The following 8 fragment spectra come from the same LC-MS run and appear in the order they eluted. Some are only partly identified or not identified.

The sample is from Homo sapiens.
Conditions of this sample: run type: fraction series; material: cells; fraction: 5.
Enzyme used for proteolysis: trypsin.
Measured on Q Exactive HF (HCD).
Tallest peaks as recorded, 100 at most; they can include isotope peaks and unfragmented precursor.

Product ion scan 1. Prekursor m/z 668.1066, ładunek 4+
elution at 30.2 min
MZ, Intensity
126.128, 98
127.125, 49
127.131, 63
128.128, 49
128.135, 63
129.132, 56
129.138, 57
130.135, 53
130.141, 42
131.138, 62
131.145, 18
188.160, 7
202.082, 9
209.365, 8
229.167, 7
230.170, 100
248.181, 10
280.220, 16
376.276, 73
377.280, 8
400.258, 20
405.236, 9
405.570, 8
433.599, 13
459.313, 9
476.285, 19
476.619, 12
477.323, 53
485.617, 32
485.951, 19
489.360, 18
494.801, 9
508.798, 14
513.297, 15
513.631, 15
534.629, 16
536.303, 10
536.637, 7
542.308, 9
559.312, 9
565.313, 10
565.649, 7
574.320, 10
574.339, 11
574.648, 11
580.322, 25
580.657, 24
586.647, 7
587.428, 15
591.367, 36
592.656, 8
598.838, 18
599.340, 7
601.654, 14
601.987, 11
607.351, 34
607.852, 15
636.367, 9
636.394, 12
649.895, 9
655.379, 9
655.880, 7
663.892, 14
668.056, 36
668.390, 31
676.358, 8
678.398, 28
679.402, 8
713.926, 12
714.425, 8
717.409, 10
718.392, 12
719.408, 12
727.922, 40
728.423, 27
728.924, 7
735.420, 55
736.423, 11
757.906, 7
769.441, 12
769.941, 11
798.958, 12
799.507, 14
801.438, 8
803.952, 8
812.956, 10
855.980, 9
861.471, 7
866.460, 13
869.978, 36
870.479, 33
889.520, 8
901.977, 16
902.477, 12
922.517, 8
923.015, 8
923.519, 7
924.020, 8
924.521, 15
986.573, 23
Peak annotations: 376.276 is y1 | 477.323 is y2 | 591.367 is y3 | 678.398 is y4 | 735.420 is y5 | 866.460 is y6 | 587.428 is b1 | 799.507 is b3 | 400.258 is b3²⁺ | 607.351 is b6²⁺ | 405.236 is b6³⁺ | 663.892 is b7²⁺ | 727.922 is b8²⁺ | 485.617 is b8³⁺ | 801.438 is b9²⁺ | 534.629 is b9³⁺ | 901.977 is b11²⁺ | 601.654 is b11³⁺ | 459.313 is y2-H2O | 574.339 is y3-NH3 | 717.409 is y5-H2O | 718.392 is y5-NH3 | 598.838 is b6-NH3²⁺ | 655.379 is b7-NH3²⁺ | 719.408 is b8-NH3²⁺ | 202.082 is int SN | 230.170 is intact tag | 126.128 is reporter ion | 127.125 is reporter ion | 127.131 is reporter ion | 128.128 is reporter ion | 128.135 is reporter ion | 129.132 is reporter ion | 129.138 is reporter ion | 130.135 is reporter ion | 130.141 is reporter ion | 131.138 is reporter ion | 131.145 is reporter ion | 377.280 is y1 isotope | 405.570 is b6³⁺ isotope | 485.951 is b8³⁺ isotope | 599.340 is b6-NH3²⁺ isotope | 601.987 is b11³⁺ isotope | 607.852 is b6²⁺ isotope | 655.880 is b7-NH3²⁺ isotope | 679.402 is y4 isotope | 728.423 is b8²⁺ isotope | 728.924 is b8²⁺ 2nd isotope | 736.423 is y5 isotope | 902.477 is b11²⁺ isotope
First choice: (+229.16)-K(+229.16)PDREEIQM(+15.99)SNMGSNTK(+229.16) via the M+1 peak, 0.99
Modified residues: a TMT 6/10/11-plex tag on the N-terminus, a TMT 6/10/11-plex tag on K1, oxidation on M9 and a TMT 6/10/11-plex tag on K17; Calculated monoisotopic mass: 2667.3929 Da; Intensity explained: 69%; Bond coverage: 12 of 16; Source protein: Catenin delta-1 (CTNND1, O60716); Species: Homo sapiens

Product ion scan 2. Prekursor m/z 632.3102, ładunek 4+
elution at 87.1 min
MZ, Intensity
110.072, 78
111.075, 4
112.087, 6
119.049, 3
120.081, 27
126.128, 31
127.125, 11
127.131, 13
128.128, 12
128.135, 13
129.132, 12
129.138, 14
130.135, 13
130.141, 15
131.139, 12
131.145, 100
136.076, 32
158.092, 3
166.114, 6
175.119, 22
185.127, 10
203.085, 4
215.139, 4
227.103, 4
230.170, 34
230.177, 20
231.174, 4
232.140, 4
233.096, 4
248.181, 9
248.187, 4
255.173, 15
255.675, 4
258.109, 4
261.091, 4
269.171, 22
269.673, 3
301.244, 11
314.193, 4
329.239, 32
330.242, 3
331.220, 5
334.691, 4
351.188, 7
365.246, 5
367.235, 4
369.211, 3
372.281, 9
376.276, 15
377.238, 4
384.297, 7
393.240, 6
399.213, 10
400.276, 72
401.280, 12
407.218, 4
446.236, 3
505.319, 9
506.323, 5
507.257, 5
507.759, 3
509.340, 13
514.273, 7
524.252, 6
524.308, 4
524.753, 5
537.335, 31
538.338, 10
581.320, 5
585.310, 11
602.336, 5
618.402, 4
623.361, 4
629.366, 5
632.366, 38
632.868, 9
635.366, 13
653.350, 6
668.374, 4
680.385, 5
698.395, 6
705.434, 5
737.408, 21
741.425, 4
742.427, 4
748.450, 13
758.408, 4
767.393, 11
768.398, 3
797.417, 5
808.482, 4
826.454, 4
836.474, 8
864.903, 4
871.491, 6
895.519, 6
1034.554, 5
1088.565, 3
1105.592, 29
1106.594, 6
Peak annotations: 175.119 is y1 | 331.220 is y2 | 166.114 is y2²⁺ | 602.336 is y5 | 329.239 is b1 | 400.276 is b2 | 537.335 is b3 | 269.171 is b3²⁺ | 668.374 is b4 | 334.691 is b4²⁺ | 797.417 is b5 | 399.213 is b5²⁺ | 524.252 is b7²⁺ | 158.092 is y1-NH3 | 314.193 is y2-NH3 | 514.273 is y4-NH3 | 585.310 is y5-NH3 | 698.395 is y6-NH3 | 826.454 is y7-NH3 | 301.244 is a1 | 372.281 is a2 | 509.340 is a3 | 185.127 is int LA | 233.096 is int ME-CO | 258.109 is int QE | 261.091 is int ME | 110.072 is immonium H | 112.087 is immonium R-NH3 | 120.081 is immonium F | 136.076 is immonium Y | 230.170 is intact tag | 126.128 is reporter ion | 127.125 is reporter ion | 127.131 is reporter ion | 128.128 is reporter ion | 128.135 is reporter ion | 129.132 is reporter ion | 129.138 is reporter ion | 130.135 is reporter ion | 130.141 is reporter ion | 131.139 is reporter ion | 131.145 is reporter ion | 111.075 is immonium H isotope | 231.174 is intact tag isotope | 269.673 is b3²⁺ isotope | 330.242 is b1 isotope | 401.280 is b2 isotope | 524.753 is b7²⁺ isotope | 538.338 is b3 isotope
First choice: (+229.16)-VAHMEFCYQELCQLAAERR, 0.99
Modified residues: a TMT 6/10/11-plex tag on the N-terminus; Calculated monoisotopic mass: 2525.2180 Da; Intensity explained: 67%; Bond coverage: 9 of 18; Source protein: Spectrin beta chain, non-erythrocytic 1 (SPTBN1, Q01082); Species: Homo sapiens

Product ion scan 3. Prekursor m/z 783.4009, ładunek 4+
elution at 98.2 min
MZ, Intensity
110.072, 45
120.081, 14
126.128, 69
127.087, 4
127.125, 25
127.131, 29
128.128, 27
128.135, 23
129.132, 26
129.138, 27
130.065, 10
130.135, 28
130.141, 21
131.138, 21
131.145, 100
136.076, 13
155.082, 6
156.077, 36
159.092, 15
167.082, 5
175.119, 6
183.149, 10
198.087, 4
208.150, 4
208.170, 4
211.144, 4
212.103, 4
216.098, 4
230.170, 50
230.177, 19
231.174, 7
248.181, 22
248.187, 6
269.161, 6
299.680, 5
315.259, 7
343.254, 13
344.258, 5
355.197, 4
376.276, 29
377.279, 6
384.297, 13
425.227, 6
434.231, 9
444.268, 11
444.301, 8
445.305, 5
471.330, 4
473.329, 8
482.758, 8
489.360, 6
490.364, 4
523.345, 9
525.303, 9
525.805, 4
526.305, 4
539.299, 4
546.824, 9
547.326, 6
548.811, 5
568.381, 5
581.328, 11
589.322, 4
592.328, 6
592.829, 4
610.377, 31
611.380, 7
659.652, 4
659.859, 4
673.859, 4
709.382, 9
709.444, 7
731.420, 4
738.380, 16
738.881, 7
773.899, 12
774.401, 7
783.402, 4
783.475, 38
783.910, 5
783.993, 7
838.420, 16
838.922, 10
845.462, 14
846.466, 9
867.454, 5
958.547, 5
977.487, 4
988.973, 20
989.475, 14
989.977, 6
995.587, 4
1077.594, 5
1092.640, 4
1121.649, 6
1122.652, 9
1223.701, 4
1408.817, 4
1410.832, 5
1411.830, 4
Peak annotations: 156.077 is y1 | 269.161 is y2 | 444.268 is b2 | 581.328 is b3 | 709.382 is b4 | 355.197 is b4²⁺ | 867.454 is b6 | 434.231 is b6²⁺ | 482.758 is b7²⁺ | 1077.594 is b8 | 539.299 is b8²⁺ | 425.227 is b6-H2O²⁺ | 783.402 is precursor⁴⁺ | 110.072 is immonium H | 120.081 is immonium F | 136.076 is immonium Y | 159.092 is immonium W | 230.170 is intact tag | 126.128 is reporter ion | 127.125 is reporter ion | 127.131 is reporter ion | 128.128 is reporter ion | 128.135 is reporter ion | 129.132 is reporter ion | 129.138 is reporter ion | 130.135 is reporter ion | 130.141 is reporter ion | 131.138 is reporter ion | 131.145 is reporter ion | 231.174 is intact tag isotope
First choice: (+229.16)-VDHQTGPIVWGEPGTNGQHAFYQLIH, 0.85; or other, 0.15
Modified residues: a TMT 6/10/11-plex tag on the N-terminus; Calculated monoisotopic mass: 3129.5624 Da; Intensity explained: 53%; Bond coverage: 8 of 25; Source protein: Glucose-6-phosphate isomerase (GPI, P06744); Species: Homo sapiens

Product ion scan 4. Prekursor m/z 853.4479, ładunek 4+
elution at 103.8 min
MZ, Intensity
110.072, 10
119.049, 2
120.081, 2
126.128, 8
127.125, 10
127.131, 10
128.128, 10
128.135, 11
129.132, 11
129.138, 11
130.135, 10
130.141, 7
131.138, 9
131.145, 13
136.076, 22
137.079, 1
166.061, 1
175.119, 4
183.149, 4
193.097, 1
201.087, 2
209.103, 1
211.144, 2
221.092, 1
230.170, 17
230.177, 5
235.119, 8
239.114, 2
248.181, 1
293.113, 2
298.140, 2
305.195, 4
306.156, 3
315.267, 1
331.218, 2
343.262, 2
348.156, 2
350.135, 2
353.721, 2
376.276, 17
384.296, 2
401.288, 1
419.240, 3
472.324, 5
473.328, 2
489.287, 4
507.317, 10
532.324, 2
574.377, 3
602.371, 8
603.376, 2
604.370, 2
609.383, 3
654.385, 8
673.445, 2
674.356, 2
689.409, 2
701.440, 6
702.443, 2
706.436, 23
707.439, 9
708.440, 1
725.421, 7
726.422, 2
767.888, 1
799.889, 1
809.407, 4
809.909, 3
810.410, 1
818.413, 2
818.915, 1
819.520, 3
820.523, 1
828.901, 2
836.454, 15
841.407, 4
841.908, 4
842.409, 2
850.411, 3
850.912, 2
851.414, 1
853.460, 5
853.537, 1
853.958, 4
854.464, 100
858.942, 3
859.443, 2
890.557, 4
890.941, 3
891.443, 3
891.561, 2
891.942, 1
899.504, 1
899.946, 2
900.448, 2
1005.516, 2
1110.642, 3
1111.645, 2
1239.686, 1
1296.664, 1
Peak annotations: 175.119 is y1 | 401.288 is y3 | 472.324 is y4 | 609.383 is y5 | 305.195 is y5²⁺ | 706.436 is y6 | 353.721 is y6²⁺ | 819.520 is y7 | 890.557 is y8 | 1110.642 is y10 | 1239.686 is y11 | 331.218 is b1 | 489.287 is b3 | 602.371 is b4 | 701.440 is b5 | 799.889 is b14²⁺ | 850.411 is b15²⁺ | 899.946 is b16²⁺ | 689.409 is y6-NH3 | 899.504 is b7-CH4SO | 1296.664 is b12-CH4SO | 841.407 is b15-H2O²⁺ | 890.941 is b16-H2O²⁺ | 574.377 is a4 | 673.445 is a5 | 183.149 is int PI-CO | 193.097 is int GY-CO | 209.103 is int HA | 211.144 is int PI | 221.092 is int GY | 235.119 is int PH | 239.114 is int TH | 293.113 is int YE | 306.156 is int PHA | 350.135 is int YEG | 419.240 is int ALPH | 532.324 is int PHAIL | 110.072 is immonium H | 136.076 is immonium Y | 230.170 is intact tag | 126.128 is reporter ion | 127.125 is reporter ion | 127.131 is reporter ion | 128.128 is reporter ion | 128.135 is reporter ion | 129.132 is reporter ion | 129.138 is reporter ion | 130.135 is reporter ion | 130.141 is reporter ion | 131.138 is reporter ion | 131.145 is reporter ion | 137.079 is immonium Y isotope | 473.328 is y4 isotope | 603.376 is b4 isotope | 702.443 is b5 isotope | 707.439 is y6 isotope | 708.440 is y6 2nd isotope | 820.523 is y7 isotope | 841.908 is b15-H2O²⁺ isotope | 842.409 is b15-H2O²⁺ 2nd isotope | 850.912 is b15²⁺ isotope | 851.414 is b15²⁺ 2nd isotope | 891.443 is b16-H2O²⁺ isotope | 891.561 is y8 isotope | 891.942 is b16-H2O²⁺ 2nd isotope | 900.448 is b16²⁺ isotope | 1111.645 is y10 isotope
First choice: (+229.16)-TTGIVM(+15.99)DS(-18.01)GDGVTHTVPIYEGYALPHAILR, 0.45; or (+229.16)-TTGIVM(+15.99)DSGD(-18.01)GVTHTVPIYEGYALPHAILR, 0.35; or other, 0.20
Localization is not certain.

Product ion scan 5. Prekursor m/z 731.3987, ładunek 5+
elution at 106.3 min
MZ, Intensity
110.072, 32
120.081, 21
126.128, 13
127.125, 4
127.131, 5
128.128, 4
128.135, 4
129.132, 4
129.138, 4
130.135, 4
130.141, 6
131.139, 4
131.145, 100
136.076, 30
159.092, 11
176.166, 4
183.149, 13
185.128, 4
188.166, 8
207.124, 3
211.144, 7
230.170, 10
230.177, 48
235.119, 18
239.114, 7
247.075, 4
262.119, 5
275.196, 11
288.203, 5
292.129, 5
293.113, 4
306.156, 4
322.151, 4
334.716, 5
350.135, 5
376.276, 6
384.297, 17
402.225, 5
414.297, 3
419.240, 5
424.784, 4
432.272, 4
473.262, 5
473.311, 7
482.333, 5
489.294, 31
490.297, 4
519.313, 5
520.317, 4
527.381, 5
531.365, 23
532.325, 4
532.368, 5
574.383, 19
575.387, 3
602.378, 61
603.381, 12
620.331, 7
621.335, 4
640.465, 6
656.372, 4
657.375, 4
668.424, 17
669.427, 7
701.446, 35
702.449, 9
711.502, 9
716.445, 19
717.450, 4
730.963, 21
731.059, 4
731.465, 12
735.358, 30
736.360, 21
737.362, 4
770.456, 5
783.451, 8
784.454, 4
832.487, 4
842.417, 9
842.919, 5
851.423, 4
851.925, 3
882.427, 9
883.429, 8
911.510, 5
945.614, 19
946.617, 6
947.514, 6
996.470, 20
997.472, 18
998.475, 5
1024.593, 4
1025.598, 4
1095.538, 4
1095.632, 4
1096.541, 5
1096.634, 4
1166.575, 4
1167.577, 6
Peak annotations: 1095.632 is y19²⁺ | 432.272 is b2 | 489.294 is b3 | 602.378 is b4 | 701.446 is b5 | 832.487 is b6 | 947.514 is b7 | 574.383 is a4 | 292.129 is int GYA | 306.156 is int PHA | 350.135 is int YEG | 419.240 is int ALPH | 532.325 is int PHAIL | 110.072 is immonium H | 136.076 is immonium Y | 230.170 is intact tag | 126.128 is reporter ion | 127.125 is reporter ion | 127.131 is reporter ion | 128.128 is reporter ion | 128.135 is reporter ion | 129.132 is reporter ion | 129.138 is reporter ion | 130.135 is reporter ion | 130.141 is reporter ion | 131.139 is reporter ion | 131.145 is reporter ion | 490.297 is b3 isotope | 575.387 is a4 isotope | 603.381 is b4 isotope | 702.449 is b5 isotope
First choice: (+229.16)-TTGIVMDSGDGVTHIVPIYEGYALPHAILRLD, 0.65; or other, 0.35

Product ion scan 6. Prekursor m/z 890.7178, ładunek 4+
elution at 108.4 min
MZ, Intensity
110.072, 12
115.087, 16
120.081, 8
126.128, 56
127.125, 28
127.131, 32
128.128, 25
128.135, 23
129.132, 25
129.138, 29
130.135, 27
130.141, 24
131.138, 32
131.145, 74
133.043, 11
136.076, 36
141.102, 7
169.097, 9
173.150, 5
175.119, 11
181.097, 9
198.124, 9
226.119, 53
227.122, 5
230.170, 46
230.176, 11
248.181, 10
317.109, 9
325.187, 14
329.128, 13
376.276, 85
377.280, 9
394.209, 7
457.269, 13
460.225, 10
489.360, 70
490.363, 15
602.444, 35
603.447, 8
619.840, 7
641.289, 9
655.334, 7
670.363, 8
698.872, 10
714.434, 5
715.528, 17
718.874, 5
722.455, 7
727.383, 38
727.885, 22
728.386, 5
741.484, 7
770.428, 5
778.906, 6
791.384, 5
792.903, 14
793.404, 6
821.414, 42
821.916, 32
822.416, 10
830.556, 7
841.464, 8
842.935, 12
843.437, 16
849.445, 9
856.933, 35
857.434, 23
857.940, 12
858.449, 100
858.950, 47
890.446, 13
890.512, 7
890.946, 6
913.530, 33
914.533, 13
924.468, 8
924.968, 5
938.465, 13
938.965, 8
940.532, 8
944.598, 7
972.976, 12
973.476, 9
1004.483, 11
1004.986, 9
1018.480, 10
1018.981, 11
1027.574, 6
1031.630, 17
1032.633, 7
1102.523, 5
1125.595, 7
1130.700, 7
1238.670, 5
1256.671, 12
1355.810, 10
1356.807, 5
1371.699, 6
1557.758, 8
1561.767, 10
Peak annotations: 376.276 is y1 | 489.360 is y2 | 602.444 is y3 | 715.528 is y4 | 830.556 is y5 | 944.598 is y6 | 1031.630 is y7 | 1130.700 is y8 | 1355.810 is y10 | 741.484 is b4 | 913.530 is b6 | 457.269 is b6²⁺ | 1027.574 is b8 | 1238.670 is b10 | 619.840 is b10²⁺ | 670.363 is b11²⁺ | 698.872 is b12²⁺ | 727.383 is b13²⁺ | 792.903 is b14²⁺ | 821.414 is b15²⁺ | 856.933 is b16²⁺ | 938.465 is b17²⁺ | 1018.480 is b18²⁺ | 1102.523 is b20²⁺ | 718.874 is b13-NH3²⁺ | 141.102 is int PA-CO | 169.097 is int PA | 198.124 is int PQ-CO | 226.119 is int PQ | 317.109 is int SND | 325.187 is int PQV | 329.128 is int C(+57.02)PA | 394.209 is int PAPQ | 641.289 is int PQVSND | 133.043 is immonium C(cam) | 136.076 is immonium Y | 230.170 is intact tag | 126.128 is reporter ion | 127.125 is reporter ion | 127.131 is reporter ion | 128.128 is reporter ion | 128.135 is reporter ion | 129.132 is reporter ion | 129.138 is reporter ion | 130.135 is reporter ion | 130.141 is reporter ion | 131.138 is reporter ion | 131.145 is reporter ion | 227.122 is int PQ isotope | 377.280 is y1 isotope | 490.363 is y2 isotope | 603.447 is y3 isotope | 727.885 is b13²⁺ isotope | 728.386 is b13²⁺ 2nd isotope | 793.404 is b14²⁺ isotope | 821.916 is b15²⁺ isotope | 822.416 is b15²⁺ 2nd isotope | 857.434 is b16²⁺ isotope | 857.940 is b16²⁺ 2nd isotope | 914.533 is b6 isotope | 938.965 is b17²⁺ isotope | 1018.981 is b18²⁺ isotope | 1032.633 is y7 isotope | 1356.807 is y10 isotope
First choice: (+229.16)-RLLEGDGGPNTGGMGAYC(+57.02)PAPQVSNDLLLK(+229.16) via the M+1 peak, 0.99
Modified residues: a TMT 6/10/11-plex tag on the N-terminus, carbamidomethylation on C18 and a TMT 6/10/11-plex tag on K30; Calculated monoisotopic mass: 3557.8376 Da; Intensity explained: 74%; Bond coverage: 21 of 29; Source protein: Trifunctional purine biosynthetic protein adenosine-3 (GART, P22102); Species: Homo sapiens

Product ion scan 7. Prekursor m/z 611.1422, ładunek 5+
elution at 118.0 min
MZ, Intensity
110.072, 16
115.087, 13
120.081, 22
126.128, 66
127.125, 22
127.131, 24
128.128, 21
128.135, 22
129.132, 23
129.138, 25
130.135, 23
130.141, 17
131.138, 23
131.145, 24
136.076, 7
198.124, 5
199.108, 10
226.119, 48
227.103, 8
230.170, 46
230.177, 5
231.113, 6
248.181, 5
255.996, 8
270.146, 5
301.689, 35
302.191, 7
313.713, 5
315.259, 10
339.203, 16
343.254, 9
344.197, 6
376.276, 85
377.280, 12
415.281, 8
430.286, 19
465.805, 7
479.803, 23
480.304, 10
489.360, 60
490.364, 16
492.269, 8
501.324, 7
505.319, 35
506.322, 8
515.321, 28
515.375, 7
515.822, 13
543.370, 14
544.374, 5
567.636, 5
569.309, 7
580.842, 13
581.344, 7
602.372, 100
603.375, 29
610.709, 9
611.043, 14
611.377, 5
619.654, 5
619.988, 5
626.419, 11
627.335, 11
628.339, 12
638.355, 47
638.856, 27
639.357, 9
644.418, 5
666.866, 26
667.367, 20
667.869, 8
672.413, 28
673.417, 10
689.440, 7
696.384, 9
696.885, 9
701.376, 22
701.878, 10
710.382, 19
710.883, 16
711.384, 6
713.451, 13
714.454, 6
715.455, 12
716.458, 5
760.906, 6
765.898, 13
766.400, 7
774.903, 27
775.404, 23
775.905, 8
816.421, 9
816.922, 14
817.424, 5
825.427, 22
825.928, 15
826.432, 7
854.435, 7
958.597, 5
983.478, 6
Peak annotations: 376.276 is y1 | 505.319 is y2 | 602.372 is y3 | 301.689 is y3²⁺ | 715.455 is y4 | 415.281 is b3²⁺ | 958.597 is b4 | 479.803 is b4²⁺ | 515.321 is b5²⁺ | 580.842 is b6²⁺ | 638.355 is b7²⁺ | 666.866 is b8²⁺ | 710.382 is b9²⁺ | 774.903 is b10²⁺ | 825.427 is b11²⁺ | 701.376 is b9-H2O²⁺ | 765.898 is b10-H2O²⁺ | 816.421 is b11-H2O²⁺ | 198.124 is int PQ-CO | 199.108 is int TP | 226.119 is int PQ | 227.103 is int PE | 339.203 is int PQL | 120.081 is immonium F | 230.170 is intact tag | 126.128 is reporter ion | 127.125 is reporter ion | 127.131 is reporter ion | 128.128 is reporter ion | 128.135 is reporter ion | 129.132 is reporter ion | 129.138 is reporter ion | 130.135 is reporter ion | 130.141 is reporter ion | 131.138 is reporter ion | 131.145 is reporter ion | 302.191 is y3²⁺ isotope | 377.280 is y1 isotope | 480.304 is b4²⁺ isotope | 506.322 is y2 isotope | 515.822 is b5²⁺ isotope | 581.344 is b6²⁺ isotope | 603.375 is y3 isotope | 638.856 is b7²⁺ isotope | 639.357 is b7²⁺ 2nd isotope | 667.367 is b8²⁺ isotope | 667.869 is b8²⁺ 2nd isotope | 701.878 is b9-H2O²⁺ isotope | 710.883 is b9²⁺ isotope | 711.384 is b9²⁺ 2nd isotope | 716.458 is y4 isotope | 766.400 is b10-H2O²⁺ isotope | 775.404 is b10²⁺ isotope | 775.905 is b10²⁺ 2nd isotope | 816.922 is b11-H2O²⁺ isotope | 817.424 is b11-H2O²⁺ 2nd isotope | 825.928 is b11²⁺ isotope | 826.432 is b11²⁺ 2nd isotope
First choice: (+229.16)-K(+229.16)IEEAMDGSETPQLFTVLPEK(+229.16) via the M+2 peak, 0.99
Modified residues: a TMT 6/10/11-plex tag on the N-terminus, a TMT 6/10/11-plex tag on K1 and a TMT 6/10/11-plex tag on K21; Calculated monoisotopic mass: 3048.6662 Da; Intensity explained: 74%; Bond coverage: 13 of 20; Source protein: Splicing factor 3B subunit 2 (SF3B2, Q13435); Species: Homo sapiens

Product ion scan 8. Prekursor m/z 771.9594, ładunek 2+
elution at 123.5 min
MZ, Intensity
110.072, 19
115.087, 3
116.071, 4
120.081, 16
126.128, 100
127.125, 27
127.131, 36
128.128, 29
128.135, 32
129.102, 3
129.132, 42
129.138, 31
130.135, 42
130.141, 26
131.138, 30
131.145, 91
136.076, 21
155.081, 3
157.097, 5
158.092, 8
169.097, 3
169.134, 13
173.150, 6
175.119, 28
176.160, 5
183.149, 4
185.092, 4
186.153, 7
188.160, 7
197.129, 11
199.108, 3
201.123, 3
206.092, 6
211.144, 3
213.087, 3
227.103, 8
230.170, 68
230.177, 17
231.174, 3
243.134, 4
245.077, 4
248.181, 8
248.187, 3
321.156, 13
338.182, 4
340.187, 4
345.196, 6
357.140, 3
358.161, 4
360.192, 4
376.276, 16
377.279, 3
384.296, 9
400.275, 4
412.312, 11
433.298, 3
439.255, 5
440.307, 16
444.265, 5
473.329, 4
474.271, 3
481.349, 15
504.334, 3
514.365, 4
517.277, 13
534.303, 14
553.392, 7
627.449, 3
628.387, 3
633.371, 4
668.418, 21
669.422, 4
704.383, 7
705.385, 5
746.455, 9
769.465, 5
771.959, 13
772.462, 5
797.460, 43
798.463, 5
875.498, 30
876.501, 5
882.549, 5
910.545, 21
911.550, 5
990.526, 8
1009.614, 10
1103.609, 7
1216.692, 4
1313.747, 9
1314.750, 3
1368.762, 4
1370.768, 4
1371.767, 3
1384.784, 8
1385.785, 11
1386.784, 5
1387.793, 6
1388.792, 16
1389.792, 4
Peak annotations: 175.119 is y1 | 338.182 is y2 | 534.303 is y4 | 633.371 is y5 | 746.455 is y6 | 875.498 is y7 | 990.526 is y8 | 1103.609 is y9 | 1216.692 is y10 | 440.307 is b2 | 553.392 is b3 | 668.418 is b4 | 797.460 is b5 | 910.545 is b6 | 1009.614 is b7 | 158.092 is y1-NH3 | 321.156 is y2-NH3 | 517.277 is y4-NH3 | 412.312 is a2 | 769.465 is a5 | 882.549 is a6 | 771.959 is precursor²⁺ | 358.161 is int LDE | 360.192 is int PVY | 439.255 is int EIVP | 136.076 is immonium Y | 230.170 is intact tag | 126.128 is reporter ion | 127.125 is reporter ion | 127.131 is reporter ion | 128.128 is reporter ion | 128.135 is reporter ion | 129.132 is reporter ion | 129.138 is reporter ion | 130.135 is reporter ion | 130.141 is reporter ion | 131.138 is reporter ion | 131.145 is reporter ion | 231.174 is intact tag isotope | 669.422 is b4 isotope | 772.462 is precursor²⁺ isotope | 798.463 is b5 isotope | 876.501 is y7 isotope | 911.550 is b6 isotope
First choice: (+229.16)-PLLDEIVPVYR, 0.99
Modified residues: a TMT 6/10/11-plex tag on the N-terminus; Calculated monoisotopic mass: 1541.9020 Da; Intensity explained: 72%; Bond coverage: 9 of 10; Source protein: Golgi resident protein GCP60 (ACBD3, Q9H3P7); Species: Homo sapiens